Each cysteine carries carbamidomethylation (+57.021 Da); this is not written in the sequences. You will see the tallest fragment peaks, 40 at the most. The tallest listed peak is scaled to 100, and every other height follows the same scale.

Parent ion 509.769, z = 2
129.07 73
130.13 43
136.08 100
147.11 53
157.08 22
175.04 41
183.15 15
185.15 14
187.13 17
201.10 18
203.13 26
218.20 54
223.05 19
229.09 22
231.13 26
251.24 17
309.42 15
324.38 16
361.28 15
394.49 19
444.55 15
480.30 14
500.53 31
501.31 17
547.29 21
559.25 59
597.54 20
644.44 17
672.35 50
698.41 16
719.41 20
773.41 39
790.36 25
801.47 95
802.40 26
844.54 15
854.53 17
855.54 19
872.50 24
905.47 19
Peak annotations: 147.11: y1; 218.20: y2; 231.13: y4 2+; 559.25: b4; 672.35: b5; 801.47: b6; 872.50: b7; 201.10: y2-NH3; 854.53: b7-H2O; 129.07: a1; 844.54: y7-H2O or a7; 500.53: precursor-H2O 2+; 802.40: b6 iso1
Ranked matches:
1. RWSEIEAK, 98%
Backbone bonds with an ion: 4 of 7 | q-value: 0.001 | Source protein: Ribonuclease E (rne, A0R152) | Protein positions: 573-580 | Protein's organism: Mycolicibacterium smegmatis | Measured neutral mass: 1017.523 Da

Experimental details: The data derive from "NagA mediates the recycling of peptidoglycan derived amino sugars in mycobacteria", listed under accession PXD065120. Sample organism: Mycolicibacterium smegmatis. Whole-cell proteomics of Mycobacterium smegmatis wild type and a nagA deletion mutant grown in 7H9 medium to mid-exponential phase. The study asks how loss of the GlcNAc-6-P deacetylase NagA changes cell wall related protein abundance. Recorded for this sample: material: whole cells; medium: Middlebrook 7H9; time: mid-exponential phase (OD600 0.8); genotype: wild type. For digestion, trypsin was used. Mass spectrometer used: Orbitrap Fusion. Fragment tolerance: 0.5 m/z.